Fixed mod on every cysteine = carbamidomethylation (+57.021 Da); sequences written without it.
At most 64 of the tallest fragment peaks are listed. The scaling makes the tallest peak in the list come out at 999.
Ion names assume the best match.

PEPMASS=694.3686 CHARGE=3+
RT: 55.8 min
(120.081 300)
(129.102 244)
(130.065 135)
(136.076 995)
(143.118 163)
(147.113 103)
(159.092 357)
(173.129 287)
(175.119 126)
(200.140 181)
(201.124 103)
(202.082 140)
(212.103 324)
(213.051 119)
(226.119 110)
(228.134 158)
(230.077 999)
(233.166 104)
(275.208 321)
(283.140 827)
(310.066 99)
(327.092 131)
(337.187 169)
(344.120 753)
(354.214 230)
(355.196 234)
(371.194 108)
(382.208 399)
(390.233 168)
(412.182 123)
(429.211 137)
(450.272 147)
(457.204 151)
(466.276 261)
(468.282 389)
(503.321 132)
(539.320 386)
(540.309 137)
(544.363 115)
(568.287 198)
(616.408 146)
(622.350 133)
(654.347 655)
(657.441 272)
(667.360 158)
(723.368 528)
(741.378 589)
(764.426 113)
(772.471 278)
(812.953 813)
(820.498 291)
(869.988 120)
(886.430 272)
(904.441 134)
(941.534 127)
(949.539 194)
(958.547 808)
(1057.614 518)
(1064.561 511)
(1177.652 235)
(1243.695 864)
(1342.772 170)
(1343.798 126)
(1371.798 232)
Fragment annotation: immonium W (159.092) | y(1) (175.119) | y(3)-NH3(2+) (200.140) | a(2) (202.082) | b(2)-NH3 (213.051) | b(2) (230.077) | PNA internal (283.140) | b(3)-NH3 (327.092) | b(3) (344.120) | PNAV internal (382.208) | a(4) (429.211) | b(4) (457.204) | PNAVW internal (568.287) | y(9)(2+) (622.350) | y(5) (657.441) | PNAVWV internal (667.360) | y(12)(2+) (764.426) | y(6) (772.471) | y(13)(2+) (812.953) | y(7) (958.547) | y(8) (1057.614) | y(9) (1243.695) | y(10) (1342.772)
Leading candidate: NDNIPNAVWVWDIQKLR, 0.99
Modified residues: none
Elemental formula: C95H145N27O26
Calculated mass: 2080.0854 Da
Matched intensity: 46%
Bonds covered: 11 of 16
From protein: WD repeat-containing protein WRAP73 (WRAP73, Q9P2S5)
Location: 349-365
Residues whose order the peaks leave open: N1-D2, N6-A7, I13-L16

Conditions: Species of origin: Homo sapiens. Protease for the digest: trypsin. Precursors were fragmented using HCD.